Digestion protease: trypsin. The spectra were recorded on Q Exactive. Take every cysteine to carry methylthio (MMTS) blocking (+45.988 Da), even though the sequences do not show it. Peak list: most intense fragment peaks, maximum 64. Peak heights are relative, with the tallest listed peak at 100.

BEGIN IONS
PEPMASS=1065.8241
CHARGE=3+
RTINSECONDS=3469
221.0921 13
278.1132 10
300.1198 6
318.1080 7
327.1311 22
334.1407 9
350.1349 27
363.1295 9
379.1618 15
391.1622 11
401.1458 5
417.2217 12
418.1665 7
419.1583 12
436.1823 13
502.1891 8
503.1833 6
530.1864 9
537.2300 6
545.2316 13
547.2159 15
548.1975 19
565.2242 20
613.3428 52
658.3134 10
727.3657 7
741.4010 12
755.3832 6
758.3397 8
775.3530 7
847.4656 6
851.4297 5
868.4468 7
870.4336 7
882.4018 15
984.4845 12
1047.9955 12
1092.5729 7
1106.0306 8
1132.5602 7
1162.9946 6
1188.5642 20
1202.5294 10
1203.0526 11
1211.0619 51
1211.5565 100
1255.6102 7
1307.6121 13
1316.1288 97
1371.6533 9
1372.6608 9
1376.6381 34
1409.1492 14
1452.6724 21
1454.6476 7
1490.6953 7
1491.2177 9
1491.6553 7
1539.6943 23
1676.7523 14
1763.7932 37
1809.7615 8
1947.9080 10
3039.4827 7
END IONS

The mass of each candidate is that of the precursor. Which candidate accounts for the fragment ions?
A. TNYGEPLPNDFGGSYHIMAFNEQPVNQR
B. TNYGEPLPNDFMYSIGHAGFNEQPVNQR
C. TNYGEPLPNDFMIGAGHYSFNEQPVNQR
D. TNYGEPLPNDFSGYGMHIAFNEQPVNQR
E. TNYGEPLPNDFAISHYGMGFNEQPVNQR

E, that is, TNYGEPLPNDFAISHYGMGFNEQPVNQR. Matching b and y ions: 15 for A, 16 for B, 15 for C, 15 for D and 21 for E.

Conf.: 0.99
Fragment assignments:
221.09  internal YG
278.11  internal NY
327.13  internal PND
334.14  internal DFA
350.13  internal YGE
379.16  b3
391.16  internal FNE
417.22  y3
418.17  b4-H2O
419.16  b4-NH3
436.18  b4
537.23  a5
545.23  internal PNDFA
547.22  b5-H2O
548.20  b5-NH3
565.22  b5
613.34  y5
741.40  y6
758.34  b7-NH3
775.35  b7
870.43  y7
882.40  y15 2+
984.48  y8
1048.00  y18 2+
1188.56  y10
1202.53  y21-NH3 2+
1211.06  y21 2+
1211.56  y21 2+ M+1
1307.61  y23-NH3 2+
1316.13  y23 2+
1371.65  y24-H2O 2+
1376.64  y12
1409.15  y25 2+
1490.70  y26 2+
1539.69  y13
1676.75  y14
1763.79  y15
1947.91  y17